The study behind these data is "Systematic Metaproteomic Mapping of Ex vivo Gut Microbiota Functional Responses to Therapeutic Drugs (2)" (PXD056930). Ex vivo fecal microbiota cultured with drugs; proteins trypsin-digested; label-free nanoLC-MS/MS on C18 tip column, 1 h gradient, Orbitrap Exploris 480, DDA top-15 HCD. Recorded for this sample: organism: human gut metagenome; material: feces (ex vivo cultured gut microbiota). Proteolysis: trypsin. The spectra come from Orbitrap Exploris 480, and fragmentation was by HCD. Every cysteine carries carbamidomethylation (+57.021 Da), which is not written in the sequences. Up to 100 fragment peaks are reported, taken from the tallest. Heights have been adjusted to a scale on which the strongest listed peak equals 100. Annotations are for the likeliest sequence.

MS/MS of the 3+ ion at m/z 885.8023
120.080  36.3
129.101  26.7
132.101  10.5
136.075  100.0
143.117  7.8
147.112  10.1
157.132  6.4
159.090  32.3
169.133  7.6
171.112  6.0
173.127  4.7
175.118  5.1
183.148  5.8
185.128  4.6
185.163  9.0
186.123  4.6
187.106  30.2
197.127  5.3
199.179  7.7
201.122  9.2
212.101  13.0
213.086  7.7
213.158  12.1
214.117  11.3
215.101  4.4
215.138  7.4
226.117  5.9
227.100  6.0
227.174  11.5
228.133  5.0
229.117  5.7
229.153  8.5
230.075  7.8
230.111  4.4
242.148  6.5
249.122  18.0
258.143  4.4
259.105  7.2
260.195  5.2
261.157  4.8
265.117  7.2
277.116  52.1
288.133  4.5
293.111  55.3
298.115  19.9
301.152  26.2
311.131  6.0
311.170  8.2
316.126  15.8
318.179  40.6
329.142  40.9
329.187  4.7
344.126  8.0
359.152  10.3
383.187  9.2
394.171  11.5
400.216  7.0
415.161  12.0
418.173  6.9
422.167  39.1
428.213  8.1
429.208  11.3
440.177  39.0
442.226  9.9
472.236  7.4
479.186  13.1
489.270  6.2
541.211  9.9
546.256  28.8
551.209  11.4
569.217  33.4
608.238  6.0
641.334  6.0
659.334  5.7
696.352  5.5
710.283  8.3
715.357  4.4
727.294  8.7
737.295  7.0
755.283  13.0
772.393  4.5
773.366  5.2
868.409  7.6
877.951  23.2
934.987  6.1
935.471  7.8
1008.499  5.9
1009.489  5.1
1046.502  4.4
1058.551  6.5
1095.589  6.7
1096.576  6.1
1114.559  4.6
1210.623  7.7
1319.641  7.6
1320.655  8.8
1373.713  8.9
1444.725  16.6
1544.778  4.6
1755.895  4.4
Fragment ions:
  147.112 y1
  260.195 y2
  1095.589 y11
  1210.623 y12
  1373.713 y13
  1444.725 y14
  772.393 y15++
  877.951 y17++
  934.987 y18++
  1008.499 y19++
  214.117 b2
  329.142 b3
  428.213 b4
  129.101 y1-H2O
  311.131 b3-H2O
  186.123 a2
  301.152 a3
  400.216 a4
  258.143 internal-LGS
  311.170 internal-PNV
  442.226 internal-NDVL
  120.080 immonium F
  136.075 immonium Y
Candidate: VNDVLVFNPNVAYDGHAAELGSLLK
Chance of being right: 0.90
Modified residues: none; Chemical formula: C120H187N31O37; Share of listed intensity explained: 30%; Bond coverage: 13 of 24; Measured neutral mass: 2654.385 Da; Order not shown by the fragments: V1-N2, L5-V6, P9-N10, G15-L23